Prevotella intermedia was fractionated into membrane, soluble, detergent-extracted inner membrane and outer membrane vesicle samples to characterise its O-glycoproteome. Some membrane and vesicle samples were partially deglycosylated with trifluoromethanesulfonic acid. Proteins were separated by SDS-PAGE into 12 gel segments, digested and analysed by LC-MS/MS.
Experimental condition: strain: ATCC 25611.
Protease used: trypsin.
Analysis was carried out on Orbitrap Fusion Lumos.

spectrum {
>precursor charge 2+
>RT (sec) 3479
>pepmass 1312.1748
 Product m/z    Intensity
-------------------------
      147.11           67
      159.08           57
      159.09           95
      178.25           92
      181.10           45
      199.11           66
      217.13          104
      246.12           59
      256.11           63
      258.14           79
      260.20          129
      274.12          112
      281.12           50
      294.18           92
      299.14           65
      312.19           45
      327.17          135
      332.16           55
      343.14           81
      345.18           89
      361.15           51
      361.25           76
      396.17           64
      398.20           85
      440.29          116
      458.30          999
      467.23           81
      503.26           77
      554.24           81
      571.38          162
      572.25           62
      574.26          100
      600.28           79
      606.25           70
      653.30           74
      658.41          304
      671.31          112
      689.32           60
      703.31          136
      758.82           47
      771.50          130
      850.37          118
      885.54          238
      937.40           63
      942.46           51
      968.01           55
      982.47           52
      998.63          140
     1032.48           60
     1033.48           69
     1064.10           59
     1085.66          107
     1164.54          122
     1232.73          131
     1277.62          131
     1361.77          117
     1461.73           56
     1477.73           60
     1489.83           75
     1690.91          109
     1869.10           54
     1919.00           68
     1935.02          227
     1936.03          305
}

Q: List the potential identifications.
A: TGVSWSAPFSNQEFSLNISLPTIK
Estimated probability: 99%

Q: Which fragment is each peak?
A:
| m/z | ion |
|---|---|
| 147.11 | y(1) |
| 260.20 | y(2) |
| 361.25 | y(3) |
| 458.30 | y(4) |
| 571.38 | y(5) |
| 658.41 | y(6) |
| 771.50 | y(7) |
| 885.54 | y(8) |
| 998.63 | y(9) |
| 1085.66 | y(10) |
| 1232.73 | y(11) |
| 1361.77 | y(12) |
| 1489.83 | y(13) |
| 1690.91 | y(15) |
| 1935.02 | y(17) |
| 968.01 | y(17)(2+) |
| 159.08 | b(2) |
| 258.14 | b(3) |
| 345.18 | b(4) |
| 689.32 | b(7) |
| 440.29 | y(4)-18 |
| 327.17 | b(4)-18 |
| 600.28 | b(6)-18 |
| 671.31 | b(7)-18 |
| 181.10 | int. PT-18 |
| 199.11 | int. PT |
| 246.12 | int. SW-28 |
| 256.11 | int. SW-18 |
| 274.12 | int. SW |
| 294.18 | int. LPT-18 |
| 312.19 | int. LPT |
| 332.16 | int. PFS |
| 343.14 | int. SWS-18 |
| 361.15 | int. SWS |
| 574.26 | int. PFSNQ |
| 703.31 | int. PFSNQE |
| 159.09 | immonium W |
| 1936.03 | y(17) iso1 |

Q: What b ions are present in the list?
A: b2, b3, b4 and b7.

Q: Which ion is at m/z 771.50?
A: The signal at m/z 771.50 corresponds to y(7), namely the last 7 residues (ISLPTIK), charge 1+.

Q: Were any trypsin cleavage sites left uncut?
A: No missed sites.